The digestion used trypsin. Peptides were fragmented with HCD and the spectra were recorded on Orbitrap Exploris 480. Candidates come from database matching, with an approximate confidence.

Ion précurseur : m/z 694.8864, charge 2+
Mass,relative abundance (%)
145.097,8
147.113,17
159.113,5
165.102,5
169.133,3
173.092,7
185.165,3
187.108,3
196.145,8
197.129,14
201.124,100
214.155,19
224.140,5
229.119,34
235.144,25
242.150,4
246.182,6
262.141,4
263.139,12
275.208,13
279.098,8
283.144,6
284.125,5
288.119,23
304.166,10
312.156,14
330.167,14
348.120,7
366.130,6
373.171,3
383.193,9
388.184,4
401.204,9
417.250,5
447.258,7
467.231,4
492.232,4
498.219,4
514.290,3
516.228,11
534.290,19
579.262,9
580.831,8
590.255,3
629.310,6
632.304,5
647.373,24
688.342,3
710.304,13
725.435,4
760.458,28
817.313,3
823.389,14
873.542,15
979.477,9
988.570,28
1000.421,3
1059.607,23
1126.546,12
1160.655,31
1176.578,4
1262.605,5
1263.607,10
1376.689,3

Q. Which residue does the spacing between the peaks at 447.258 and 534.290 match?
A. The spacing of 87.032 matches serine (S), whose residue mass is 87.032.

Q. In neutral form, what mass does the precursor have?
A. 1387.758 Da, the result of (m/z minus 1.00728) times 2.

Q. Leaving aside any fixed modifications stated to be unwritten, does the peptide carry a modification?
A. No.

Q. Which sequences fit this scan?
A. DITADIILSGDKK [very strong, 99%]

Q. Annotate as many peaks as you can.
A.
- int TA-CO, 145.097
- y1, 147.113
- int TA, 173.092
- a2, 201.124
- b2, 229.119
- y2, 275.208
- int TAD, 288.119
- b3-H2O, 312.156
- b3, 330.167
- int LSGD, 373.171
- b4-H2O, 383.193
- int SGDK, 388.184
- b4, 401.204
- y4, 447.258
- b5-H2O, 498.219
- b5, 516.228
- y5, 534.290
- y11 2+, 580.831
- b6, 629.310
- y6, 647.373
- y7, 760.458
- y8, 873.542
- y9, 988.570
- y10, 1059.607
- y11, 1160.655

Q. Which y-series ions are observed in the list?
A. y1, y2, y4, y5, y6, y7, y8, y9, y10 and y11.